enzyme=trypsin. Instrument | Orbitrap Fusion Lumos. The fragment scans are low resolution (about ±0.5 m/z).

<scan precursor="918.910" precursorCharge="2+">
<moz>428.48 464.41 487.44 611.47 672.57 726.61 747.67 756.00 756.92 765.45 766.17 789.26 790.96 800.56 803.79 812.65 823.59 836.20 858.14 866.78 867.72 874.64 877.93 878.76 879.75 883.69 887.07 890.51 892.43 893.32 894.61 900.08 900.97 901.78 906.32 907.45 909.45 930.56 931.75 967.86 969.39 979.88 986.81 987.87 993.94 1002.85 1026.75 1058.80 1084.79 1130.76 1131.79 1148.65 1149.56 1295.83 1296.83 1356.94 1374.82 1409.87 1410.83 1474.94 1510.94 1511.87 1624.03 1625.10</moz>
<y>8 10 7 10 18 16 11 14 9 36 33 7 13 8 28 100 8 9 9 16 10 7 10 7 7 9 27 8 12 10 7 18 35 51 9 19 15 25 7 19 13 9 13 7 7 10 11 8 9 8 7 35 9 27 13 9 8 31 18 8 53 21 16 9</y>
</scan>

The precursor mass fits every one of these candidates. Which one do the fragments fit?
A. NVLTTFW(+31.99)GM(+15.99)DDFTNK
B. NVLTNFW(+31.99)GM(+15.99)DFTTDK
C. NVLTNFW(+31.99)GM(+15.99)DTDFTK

Candidate B, NVLTNFW(+31.99)GM(+15.99)DFTTDK.

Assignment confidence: 0.90
Peak annotations: 812.65: y13++ | 1510.94: y12 | 1148.65: y9 | 1409.87: y11 | 803.79: y13-H2O++ | 1295.83: y10 | 930.56: y8 | 1511.87: y12 M+1 | 672.57: b6-NH3 | 1410.83: y11 M+1 | 726.61: y6 | 1624.03: y13 | 756.00: y12++ | 1296.83: y10 M+1 | 611.47: y5 | 464.41: y4 | 1149.56: y9 M+1 | 1356.94: b11-NH3 | 1625.10: y13 M+1 | 1130.76: y9-H2O | 428.48: b4 | 1474.94: b12 | 890.51: b7-NH3 | 931.75: y8 M+1